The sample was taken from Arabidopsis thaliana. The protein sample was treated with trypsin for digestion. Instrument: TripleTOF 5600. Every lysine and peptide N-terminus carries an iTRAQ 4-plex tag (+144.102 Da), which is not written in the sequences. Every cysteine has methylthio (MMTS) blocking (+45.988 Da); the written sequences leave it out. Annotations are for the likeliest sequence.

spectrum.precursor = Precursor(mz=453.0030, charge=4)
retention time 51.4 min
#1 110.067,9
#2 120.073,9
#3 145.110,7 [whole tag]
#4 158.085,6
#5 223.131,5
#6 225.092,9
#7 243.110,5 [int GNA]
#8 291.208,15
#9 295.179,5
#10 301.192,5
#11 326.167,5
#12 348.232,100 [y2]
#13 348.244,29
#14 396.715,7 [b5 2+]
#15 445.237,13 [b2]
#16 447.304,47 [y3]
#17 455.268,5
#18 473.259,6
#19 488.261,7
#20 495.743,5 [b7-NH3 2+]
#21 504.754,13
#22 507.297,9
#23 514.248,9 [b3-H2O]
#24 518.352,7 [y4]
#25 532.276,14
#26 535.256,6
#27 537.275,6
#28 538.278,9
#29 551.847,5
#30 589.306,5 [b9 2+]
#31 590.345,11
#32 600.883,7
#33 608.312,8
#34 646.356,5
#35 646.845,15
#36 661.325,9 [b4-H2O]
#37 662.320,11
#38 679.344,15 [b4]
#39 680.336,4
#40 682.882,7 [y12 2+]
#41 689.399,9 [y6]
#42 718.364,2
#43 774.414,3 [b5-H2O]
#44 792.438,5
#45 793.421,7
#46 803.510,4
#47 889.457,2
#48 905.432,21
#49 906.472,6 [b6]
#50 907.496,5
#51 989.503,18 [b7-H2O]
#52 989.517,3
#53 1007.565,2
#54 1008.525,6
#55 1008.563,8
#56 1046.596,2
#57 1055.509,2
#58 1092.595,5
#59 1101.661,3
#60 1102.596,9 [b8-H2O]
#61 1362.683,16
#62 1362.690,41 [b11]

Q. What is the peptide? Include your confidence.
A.
* YHSFINTIGNAVGK, confident, 99%